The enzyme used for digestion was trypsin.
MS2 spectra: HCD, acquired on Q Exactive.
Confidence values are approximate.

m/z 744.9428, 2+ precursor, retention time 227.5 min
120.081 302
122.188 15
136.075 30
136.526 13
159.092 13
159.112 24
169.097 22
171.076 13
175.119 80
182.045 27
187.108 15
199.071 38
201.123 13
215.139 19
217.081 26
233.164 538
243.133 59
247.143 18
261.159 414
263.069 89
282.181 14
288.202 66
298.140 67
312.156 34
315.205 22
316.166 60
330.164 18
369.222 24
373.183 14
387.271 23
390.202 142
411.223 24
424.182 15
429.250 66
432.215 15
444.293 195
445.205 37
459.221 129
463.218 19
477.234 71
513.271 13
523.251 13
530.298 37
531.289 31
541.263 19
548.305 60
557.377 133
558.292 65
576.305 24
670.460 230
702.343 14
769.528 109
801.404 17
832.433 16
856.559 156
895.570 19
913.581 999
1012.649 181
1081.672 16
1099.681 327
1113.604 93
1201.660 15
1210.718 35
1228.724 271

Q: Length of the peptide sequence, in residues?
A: 14 amino acid residues.

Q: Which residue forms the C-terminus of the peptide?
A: R, that is, arginine.

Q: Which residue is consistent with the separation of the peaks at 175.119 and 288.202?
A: Between the peaks lies a gap of 113.083, matching leucine or isoleucine (L/I), for which the residue mass is 113.084.

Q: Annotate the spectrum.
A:
mz,ion
120.08,imm. F
159.11,int. SV-CO
169.10,int. SV-H2O
175.12,y1
187.11,int. SV
199.07,int. ES-H2O
215.14,int. LE-CO
217.08,int. ES
233.16,a2
243.13,int. LE
261.16,b2
288.20,y2
312.16,int. LES-H2O
330.16,int. LES
387.27,y3
390.20,b3
444.29,y4
459.22,b4-H2O
477.23,b4
548.31,a5
557.38,y5
558.29,b5-H2O
576.31,b5
670.46,y6
702.34,b7-H2O
769.53,y7
856.56,y8
895.57,y9-H2O
913.58,y9
1012.65,y10
1081.67,y11-H2O
1099.68,y11
1210.72,y12-H2O
1228.72,y12

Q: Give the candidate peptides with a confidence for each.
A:
1. FLESVGSVLLGVLR (99%)

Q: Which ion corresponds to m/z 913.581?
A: The peak at m/z 913.581 is assigned to y9, which represents the last 9 residues (GSVLLGVLR), charge 1+.

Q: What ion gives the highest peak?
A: m/z 913.581: y9, the last 9 residues (GSVLLGVLR), charge 1+.